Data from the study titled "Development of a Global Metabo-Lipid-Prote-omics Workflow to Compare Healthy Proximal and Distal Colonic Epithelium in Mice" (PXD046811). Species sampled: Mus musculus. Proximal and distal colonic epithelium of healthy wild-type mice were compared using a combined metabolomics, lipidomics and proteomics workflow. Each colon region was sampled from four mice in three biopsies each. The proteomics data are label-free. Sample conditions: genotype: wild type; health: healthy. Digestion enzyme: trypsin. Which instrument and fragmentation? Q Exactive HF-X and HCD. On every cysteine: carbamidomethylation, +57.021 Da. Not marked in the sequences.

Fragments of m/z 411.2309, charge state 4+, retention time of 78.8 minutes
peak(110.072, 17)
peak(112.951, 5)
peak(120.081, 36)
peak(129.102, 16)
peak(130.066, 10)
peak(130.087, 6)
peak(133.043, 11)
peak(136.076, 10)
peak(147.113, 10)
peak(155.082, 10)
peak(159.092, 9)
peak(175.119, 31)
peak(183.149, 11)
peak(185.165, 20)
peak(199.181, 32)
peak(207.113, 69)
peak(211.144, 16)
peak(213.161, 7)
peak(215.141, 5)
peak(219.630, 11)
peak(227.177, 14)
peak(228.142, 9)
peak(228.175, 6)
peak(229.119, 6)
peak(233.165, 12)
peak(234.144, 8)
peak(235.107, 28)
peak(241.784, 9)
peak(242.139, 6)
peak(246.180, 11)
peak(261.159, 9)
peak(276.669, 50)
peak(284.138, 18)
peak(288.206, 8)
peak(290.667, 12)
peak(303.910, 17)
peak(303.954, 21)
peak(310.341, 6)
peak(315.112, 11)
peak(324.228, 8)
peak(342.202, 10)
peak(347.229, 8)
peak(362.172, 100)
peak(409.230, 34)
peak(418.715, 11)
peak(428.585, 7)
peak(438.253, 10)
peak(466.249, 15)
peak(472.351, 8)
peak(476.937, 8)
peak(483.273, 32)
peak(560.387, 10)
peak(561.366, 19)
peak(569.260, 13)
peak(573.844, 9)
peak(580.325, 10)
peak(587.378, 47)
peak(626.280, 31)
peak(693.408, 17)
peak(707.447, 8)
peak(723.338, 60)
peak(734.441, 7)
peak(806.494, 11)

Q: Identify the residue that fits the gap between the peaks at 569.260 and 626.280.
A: Gap 57.020: glycine (G), residue mass 57.021.

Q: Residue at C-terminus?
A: It is arginine (R).

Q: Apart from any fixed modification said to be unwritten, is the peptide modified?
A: No, there is none to report.

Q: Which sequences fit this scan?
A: KAPWPLILPGCPHR
Match probability: 0.99

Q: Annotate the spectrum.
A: 110.07 (imm H), 133.04 (imm C(cam)), 159.09 (imm W), 175.12 (y1), 241.78 (y6+++), 242.14 (b4++), 290.67 (b5++), 315.11 (internal PGC), 324.23 (internal PLI), 362.17 (y6++), 409.23 (y3), 418.72 (y7++), 466.25 (b4-NH3), 483.27 (b4), 569.26 (y4), 580.33 (b5), 626.28 (y5), 693.41 (b6), 723.34 (y6), 806.49 (b7)